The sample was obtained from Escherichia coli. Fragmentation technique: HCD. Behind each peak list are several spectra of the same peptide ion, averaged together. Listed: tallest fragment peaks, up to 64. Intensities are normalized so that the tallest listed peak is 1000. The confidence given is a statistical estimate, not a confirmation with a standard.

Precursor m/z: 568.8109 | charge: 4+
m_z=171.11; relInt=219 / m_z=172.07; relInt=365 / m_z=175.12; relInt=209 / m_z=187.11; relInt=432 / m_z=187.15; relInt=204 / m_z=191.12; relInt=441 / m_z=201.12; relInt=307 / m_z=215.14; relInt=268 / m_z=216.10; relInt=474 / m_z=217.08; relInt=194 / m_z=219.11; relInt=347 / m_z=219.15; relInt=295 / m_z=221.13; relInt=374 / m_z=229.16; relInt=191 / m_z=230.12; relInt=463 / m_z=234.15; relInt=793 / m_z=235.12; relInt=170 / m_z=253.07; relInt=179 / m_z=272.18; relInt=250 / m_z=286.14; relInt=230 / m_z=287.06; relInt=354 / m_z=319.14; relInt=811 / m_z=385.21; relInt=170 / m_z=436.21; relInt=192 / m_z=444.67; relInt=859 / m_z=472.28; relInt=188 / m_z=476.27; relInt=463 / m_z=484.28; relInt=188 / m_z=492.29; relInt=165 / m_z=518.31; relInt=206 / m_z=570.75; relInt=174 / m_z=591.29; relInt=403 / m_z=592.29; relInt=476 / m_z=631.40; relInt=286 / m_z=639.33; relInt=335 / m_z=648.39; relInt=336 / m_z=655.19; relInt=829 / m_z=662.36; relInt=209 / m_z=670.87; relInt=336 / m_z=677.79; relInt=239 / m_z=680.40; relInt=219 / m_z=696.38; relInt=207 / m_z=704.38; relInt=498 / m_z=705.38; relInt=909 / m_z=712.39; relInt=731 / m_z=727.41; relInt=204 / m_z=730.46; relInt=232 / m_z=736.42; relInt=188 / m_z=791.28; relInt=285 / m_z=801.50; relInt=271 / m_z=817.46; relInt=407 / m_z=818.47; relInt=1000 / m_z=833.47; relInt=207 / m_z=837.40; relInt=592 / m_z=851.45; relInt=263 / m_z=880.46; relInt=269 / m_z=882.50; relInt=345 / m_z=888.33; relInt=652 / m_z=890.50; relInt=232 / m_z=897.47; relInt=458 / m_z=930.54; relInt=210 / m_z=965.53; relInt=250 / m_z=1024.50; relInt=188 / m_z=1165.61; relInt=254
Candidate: LTEKAEPLISEMEAVINKTR
Assignment confidence: good, 90%
Formula: C98H170N26O33S | Monoisotopic mass: 2271.2144 Da | Explained intensity: 13% | Cleavages seen: 11 of 19 | From protein: Transcriptional regulator SlyA (slyA, P0A8W2) | Location: 92-111 | Protein's organism: Escherichia coli | Stretches of unproven order: L1-T2, E3-K4, A5-P7, S10-M12, N17-T19
Labelled peaks:
175.12  y1+
187.15  a2+
215.14  b2+
385.21  b7++
472.28  b4+
518.31  y4+
631.40  y5+
639.33  y11++
730.46  y6+
801.50  y7+
882.50  b8+
930.54  y8+